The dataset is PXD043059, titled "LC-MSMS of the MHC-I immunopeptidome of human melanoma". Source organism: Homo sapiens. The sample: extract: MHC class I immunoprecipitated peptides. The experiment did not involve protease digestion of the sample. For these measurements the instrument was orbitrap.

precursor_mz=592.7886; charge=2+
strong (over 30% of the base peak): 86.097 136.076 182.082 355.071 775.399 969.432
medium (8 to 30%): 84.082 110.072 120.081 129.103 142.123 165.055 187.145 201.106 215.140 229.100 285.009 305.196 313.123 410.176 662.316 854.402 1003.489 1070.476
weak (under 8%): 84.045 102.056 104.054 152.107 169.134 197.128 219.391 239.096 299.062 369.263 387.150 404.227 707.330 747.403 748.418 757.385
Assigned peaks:
y1 +Y 182.082
y2 +M 313.123
y3 +P 410.176
b3 +KFQ 404.227
b5 +EE 662.316
b6 +L 775.399
b8 +PM 1003.489
b6-H2O 757.385
a6 747.403
internal-PM-CO 201.106
internal-PM 229.100
internal-QEE 387.150
Imm-E-H2O 84.045
Imm-K-NH3 84.082
Imm-L/I 86.097
Imm-E 102.056
Imm-M 104.054
Imm-F 120.081
Imm-Y 136.076
Best match: KFQEELPMY (secure)
Molecular formula: C55H81N11O16S
Matched intensity: 62%
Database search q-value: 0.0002
Protein's organism: Homo sapiens
Observed mass: 1183.563 Da